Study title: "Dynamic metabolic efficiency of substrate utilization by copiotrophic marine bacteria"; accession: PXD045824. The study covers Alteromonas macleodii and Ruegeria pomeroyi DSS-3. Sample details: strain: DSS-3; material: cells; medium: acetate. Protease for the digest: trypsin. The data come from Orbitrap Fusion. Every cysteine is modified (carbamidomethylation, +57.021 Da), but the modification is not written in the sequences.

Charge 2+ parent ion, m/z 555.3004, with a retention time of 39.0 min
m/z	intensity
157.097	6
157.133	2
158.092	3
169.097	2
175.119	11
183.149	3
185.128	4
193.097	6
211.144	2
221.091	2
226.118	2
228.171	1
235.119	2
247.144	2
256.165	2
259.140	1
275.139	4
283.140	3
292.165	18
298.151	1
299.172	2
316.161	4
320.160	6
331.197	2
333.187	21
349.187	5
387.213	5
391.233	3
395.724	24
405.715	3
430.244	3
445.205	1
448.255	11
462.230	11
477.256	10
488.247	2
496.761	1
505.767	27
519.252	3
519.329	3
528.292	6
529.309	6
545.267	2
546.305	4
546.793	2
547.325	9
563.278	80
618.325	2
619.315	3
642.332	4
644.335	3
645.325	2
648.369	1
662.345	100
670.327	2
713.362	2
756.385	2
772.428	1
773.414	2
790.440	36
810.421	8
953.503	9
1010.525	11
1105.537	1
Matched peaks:
mz,ion
662.35,y6
563.28,y5
790.44,y7
505.77,y9 2+
395.72,y7 2+
333.19,y3
292.17,a3
175.12,y1
448.26,b4
462.23,y4
1010.53,y9
477.26,y8 2+
547.33,b5
953.50,y8
320.16,b3
529.31,b5-H2O
193.10,internal GY-CO
157.10,b2
387.21,y7-NH3 2+
349.19,internal GYK
316.16,y3-NH3
430.24,b4-H2O
158.09,y1-NH3
644.34,y6-H2O
391.23,internal YKV
519.33,a5
546.79,precursor-NH3 2+
645.33,y6-NH3
773.41,y7-NH3
545.27,y5-H2O
221.09,internal GY
228.17,internal KV
259.14,y2-NH3
445.21,y4-NH3
648.37,b6
496.76,y9-H2O 2+
772.43,y7-H2O
What it could be:
1. VGYKVTEGTR - confident, 99%
PTMs: none | Theoretical neutral mass: 1108.5877 Da | Mass error: -1.3 ppm | Share of listed intensity explained: 86% | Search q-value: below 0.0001 | Measured neutral mass: 1108.586 Da
Likely also present: LANPANPGQAR [z=2] - b2 185.13, b3 299.17, y5 528.29, y6 642.33, y8 810.42